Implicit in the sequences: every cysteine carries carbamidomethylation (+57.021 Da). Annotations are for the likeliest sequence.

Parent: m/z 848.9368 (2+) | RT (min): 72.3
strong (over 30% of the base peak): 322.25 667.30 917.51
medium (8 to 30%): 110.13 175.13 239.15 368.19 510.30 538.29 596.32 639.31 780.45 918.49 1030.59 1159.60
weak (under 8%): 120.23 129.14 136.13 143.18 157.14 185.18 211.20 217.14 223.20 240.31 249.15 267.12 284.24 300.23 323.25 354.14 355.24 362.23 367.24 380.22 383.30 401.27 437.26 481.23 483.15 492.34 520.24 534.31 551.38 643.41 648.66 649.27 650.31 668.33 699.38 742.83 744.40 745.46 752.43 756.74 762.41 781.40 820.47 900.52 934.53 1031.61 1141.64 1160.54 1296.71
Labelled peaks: 175.13: y1 | 322.25: y2 | 437.26: y3 | 551.38: y4 | 820.47: y7 | 917.51: y8 | 1030.59: y9 | 1159.60: y10 | 1296.71: y11 | 699.38: y12++ | 185.18: b2 | 300.23: b3 | 401.27: b4 | 538.29: b5 | 667.30: b6 | 780.45: b7 | 934.53: b9 | 534.31: y4-NH3 | 900.52: y8-NH3 | 1141.64: y10-H2O | 383.30: b4-H2O | 520.24: b5-H2O | 649.27: b6-H2O | 762.41: b7-H2O | 510.30: a5 | 639.31: a6 | 752.43: a7 | 110.13: imm H | 120.23: imm F | 668.33: b6 iso1 | 781.40: b7 iso1 | 918.49: y8 iso1 | 1031.61: y9 iso1 | 1160.54: y10 iso1
Leading candidate: ALDTHEIPGIVNDFR
Match probability: 99%
Runners-up: n/a
Formula: C75H117N21O24; Theoretical neutral mass: 1695.8580 Da; Error: +0.6 ppm; Intensity explained: 76%; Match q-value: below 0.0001; Neutral mass: 1695.859 Da

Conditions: Source species: Salmonella phage SPN3US. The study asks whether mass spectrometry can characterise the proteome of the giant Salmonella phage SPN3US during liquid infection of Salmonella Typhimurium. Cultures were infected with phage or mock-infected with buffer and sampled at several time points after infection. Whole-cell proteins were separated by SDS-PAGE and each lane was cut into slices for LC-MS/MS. Experimental condition: material: cells; medium: M9CA medium with glucose. The digesting enzyme was trypsin. What were the spectra measured on? Orbitrap Fusion Lumos. MS2 resolution: low (0.5 m/z tolerance).